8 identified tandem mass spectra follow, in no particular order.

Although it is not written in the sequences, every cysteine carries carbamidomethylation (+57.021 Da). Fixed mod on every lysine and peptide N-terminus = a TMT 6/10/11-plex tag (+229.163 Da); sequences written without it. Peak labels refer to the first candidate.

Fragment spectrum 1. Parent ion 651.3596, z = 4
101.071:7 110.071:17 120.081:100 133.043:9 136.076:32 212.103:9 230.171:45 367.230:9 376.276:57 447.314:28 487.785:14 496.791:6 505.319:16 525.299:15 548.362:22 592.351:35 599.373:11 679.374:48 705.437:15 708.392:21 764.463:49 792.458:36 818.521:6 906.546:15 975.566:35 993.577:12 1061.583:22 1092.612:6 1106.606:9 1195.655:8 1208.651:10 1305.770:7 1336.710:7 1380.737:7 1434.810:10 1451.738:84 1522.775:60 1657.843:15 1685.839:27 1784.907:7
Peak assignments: 120.081 imm. F, 1451.738 b8, 1522.775 b9, 376.276 y1, 230.171 intact tag, 592.351 y3, 136.076 imm. Y, 1685.839 b10, 1061.583 b5, 505.319 y2, 1657.843 a10, 705.437 y4, 1208.651 b6, 133.043 imm. C(cam), 1336.710 b7, 101.071 imm. Q, 1784.907 b11, 818.521 y5
Possible peptides:
* GQKCEFQDAYVLLSEK, 99%
Modified residues: only the fixed ones; Theoretical neutral mass: 2601.4081 Da; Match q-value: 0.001; Organism: Homo sapiens

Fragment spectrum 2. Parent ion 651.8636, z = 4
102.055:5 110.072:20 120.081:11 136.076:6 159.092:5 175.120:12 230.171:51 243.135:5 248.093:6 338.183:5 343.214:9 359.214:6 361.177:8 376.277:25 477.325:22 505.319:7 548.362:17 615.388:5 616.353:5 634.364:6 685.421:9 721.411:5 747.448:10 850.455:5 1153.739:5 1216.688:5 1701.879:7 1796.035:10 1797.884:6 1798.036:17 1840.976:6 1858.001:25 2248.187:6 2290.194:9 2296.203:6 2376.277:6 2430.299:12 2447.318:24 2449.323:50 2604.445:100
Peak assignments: 2604.445 precursor, 230.171 intact tag, 1858.001 b11, 376.277 y1, 747.448 y4, 505.319 y2, 359.214 b1, 1840.976 b11-17, 634.364 y3, 1216.688 b6, 616.353 y3-18, 102.055 imm. E
Possible peptides:
* ELEEKEQERLDIEEK, 90%
Modified residues: only the fixed ones; Theoretical neutral mass: 2603.4263 Da; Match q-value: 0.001; Organism: Homo sapiens

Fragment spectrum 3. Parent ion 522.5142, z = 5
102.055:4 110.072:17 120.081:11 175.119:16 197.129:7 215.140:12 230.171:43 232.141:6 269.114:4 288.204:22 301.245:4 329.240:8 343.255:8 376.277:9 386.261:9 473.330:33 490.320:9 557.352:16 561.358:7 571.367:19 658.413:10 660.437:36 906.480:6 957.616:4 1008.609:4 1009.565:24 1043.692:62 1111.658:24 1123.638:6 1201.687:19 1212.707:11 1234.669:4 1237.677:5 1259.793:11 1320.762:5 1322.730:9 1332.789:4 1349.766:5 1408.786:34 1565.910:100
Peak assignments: 230.171 intact tag, 1111.658 b5, 110.072 imm. H, 1259.793 y8, 1212.707 b6, 120.081 imm. F, 658.413 y5, 490.320 y3, 376.277 y1, 329.240 b1, 561.358 y4, 1349.766 b7, 301.245 a1
Possible peptides:
* VYFKDTHPKFPAGGK, 99%
Modified residues: only the fixed ones; Theoretical neutral mass: 2607.5349 Da; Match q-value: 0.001; Organism: Homo sapiens

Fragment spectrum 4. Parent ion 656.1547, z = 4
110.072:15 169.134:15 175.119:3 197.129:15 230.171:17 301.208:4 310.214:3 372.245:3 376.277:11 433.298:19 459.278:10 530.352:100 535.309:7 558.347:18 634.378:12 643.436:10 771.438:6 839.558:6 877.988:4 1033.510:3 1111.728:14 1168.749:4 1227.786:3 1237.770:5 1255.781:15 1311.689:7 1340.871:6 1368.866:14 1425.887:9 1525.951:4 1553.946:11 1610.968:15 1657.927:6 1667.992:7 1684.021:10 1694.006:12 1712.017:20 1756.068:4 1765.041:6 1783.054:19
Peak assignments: 530.352 y3, 1712.017 b14, 1783.054 b15, 433.298 y2, 558.347 b4, 230.171 intact tag, 197.129 internal-VP, 1255.781 b9, 169.134 internal-VP-28, 1610.968 b13, 1368.866 b10, 1111.728 b7, 1694.006 b14-18, 1553.946 b12, 376.277 y1, 459.278 b3, 1684.021 a14, 643.436 y4, 1425.887 b11, 1765.041 b15-18, 1340.871 a10, 839.558 y6, 1237.770 b9-18, 1168.749 b8, 301.208 b1, 1525.951 a12, 1227.786 a9, 372.245 b2, 310.214 internal-PVL
Possible peptides:
* AASVPVKGSLGQGTAPVLPGK, 99%
Modified residues: only the fixed ones; Theoretical neutral mass: 2620.5885 Da; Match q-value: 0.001; Organism: Homo sapiens

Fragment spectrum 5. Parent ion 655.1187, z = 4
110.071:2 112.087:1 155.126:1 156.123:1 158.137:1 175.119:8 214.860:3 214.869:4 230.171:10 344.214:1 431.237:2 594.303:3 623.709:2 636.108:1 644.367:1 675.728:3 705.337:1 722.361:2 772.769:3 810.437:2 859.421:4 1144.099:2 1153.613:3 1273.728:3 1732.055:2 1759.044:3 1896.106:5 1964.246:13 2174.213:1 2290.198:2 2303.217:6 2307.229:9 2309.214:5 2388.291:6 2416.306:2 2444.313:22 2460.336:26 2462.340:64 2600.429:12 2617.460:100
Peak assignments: 2617.460 precursor, 230.171 intact tag, 175.119 y1, 1896.106 b10, 859.421 y6, 1273.728 b7, 1759.044 b9, 594.303 y4, 722.361 y5, 110.071 imm. H, 431.237 y3, 112.087 imm. R-17, 705.337 y5-17, 344.214 b1
Possible peptides:
* NTSKQQQQKHQYQQR, 90%
Modified residues: only the fixed ones; Theoretical neutral mass: 2616.4453 Da; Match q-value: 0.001; Organism: Homo sapiens

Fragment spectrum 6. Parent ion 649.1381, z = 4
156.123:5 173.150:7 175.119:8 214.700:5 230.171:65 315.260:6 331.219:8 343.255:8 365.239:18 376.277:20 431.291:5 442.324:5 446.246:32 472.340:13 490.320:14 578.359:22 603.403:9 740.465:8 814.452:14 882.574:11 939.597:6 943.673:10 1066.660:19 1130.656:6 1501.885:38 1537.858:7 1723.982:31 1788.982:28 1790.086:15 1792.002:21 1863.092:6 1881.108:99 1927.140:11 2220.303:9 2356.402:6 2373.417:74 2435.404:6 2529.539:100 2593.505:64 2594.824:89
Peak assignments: 230.171 intact tag, 376.277 y1, 365.239 a1, 1790.086 b11-64, 490.320 y2, 1927.140 b12-64, 603.403 y3, 740.465 y4
Possible peptides:
* YM[+15.9949]GKGVSKAVEHINK, 90%
Modified residues: oxidation on M2; Theoretical neutral mass: 2592.5233 Da; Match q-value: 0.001; Organism: Homo sapiens

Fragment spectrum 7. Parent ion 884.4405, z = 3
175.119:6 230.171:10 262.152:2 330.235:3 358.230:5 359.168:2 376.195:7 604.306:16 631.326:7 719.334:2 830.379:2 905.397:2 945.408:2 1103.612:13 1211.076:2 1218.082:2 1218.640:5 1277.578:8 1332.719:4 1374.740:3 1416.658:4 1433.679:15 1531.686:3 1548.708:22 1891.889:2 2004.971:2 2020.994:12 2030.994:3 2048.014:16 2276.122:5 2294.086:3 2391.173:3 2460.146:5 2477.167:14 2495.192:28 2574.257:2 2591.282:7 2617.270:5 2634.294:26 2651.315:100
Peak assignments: 2651.315 precursor, 1548.708 y13, 604.306 y5, 2048.014 b14, 1433.679 y12, 1103.612 b6, 2020.994 y15, 230.171 intact tag, 1277.578 y11, 631.326 b4, 376.195 y3, 175.119 y1, 358.230 b1, 2276.122 b16, 1218.640 b7, 1416.658 y12-17, 1374.740 b8, 2294.086 y18, 1531.686 y13-17, 2030.994 b14-17, 330.235 a1, 905.397 y8, 262.152 y2, 719.334 y6, 359.168 y3-17
Possible peptides:
* QASDKDDRPFQGEDVENSR, 99%
Modified residues: only the fixed ones; Theoretical neutral mass: 2650.2989 Da; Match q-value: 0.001; Organism: Homo sapiens

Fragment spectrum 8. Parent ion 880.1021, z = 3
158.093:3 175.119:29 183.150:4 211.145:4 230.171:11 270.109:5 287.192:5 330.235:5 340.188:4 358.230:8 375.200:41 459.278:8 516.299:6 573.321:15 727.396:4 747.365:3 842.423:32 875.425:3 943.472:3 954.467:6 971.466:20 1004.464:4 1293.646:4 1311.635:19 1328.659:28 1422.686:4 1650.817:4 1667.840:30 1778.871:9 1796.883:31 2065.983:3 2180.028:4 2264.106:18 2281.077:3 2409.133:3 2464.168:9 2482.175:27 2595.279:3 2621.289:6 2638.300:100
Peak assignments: 2638.300 precursor, 375.200 y3, 842.423 b8, 1796.883 y16, 1667.840 y15, 175.119 y1, 1328.659 y12, 971.466 b9, 1311.635 y12-17, 2264.106 b21, 573.321 b5, 230.171 intact tag, 2464.168 b23, 1778.871 y16-18, 358.230 b2, 459.278 b3, 516.299 b4, 330.235 a2, 270.109 internal-PGD, 287.192 b1, 2180.028 y21, 183.150 internal-PL-28, 1004.464 y9, 1650.817 y15-17, 340.188 internal-EPL, 727.396 b7, 211.145 internal-PL, 2281.077 y22, 2065.983 y19, 747.365 y7, 875.425 y8, 158.093 y1-17, 943.472 a9
Possible peptides:
* GATGGPGDEPLEPAREQGSLDAER, 99%
Modified residues: only the fixed ones; Theoretical neutral mass: 2637.2833 Da; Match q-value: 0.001; Organism: Homo sapiens

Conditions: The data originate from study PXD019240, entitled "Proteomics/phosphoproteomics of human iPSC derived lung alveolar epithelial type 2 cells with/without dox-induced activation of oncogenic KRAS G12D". Species of origin: Homo sapiens. Digested with trypsin. The mass spectrometer was Q Exactive HF-X. Where isotope peaks gave a fragment's charge, it was converted to its singly charged m/z.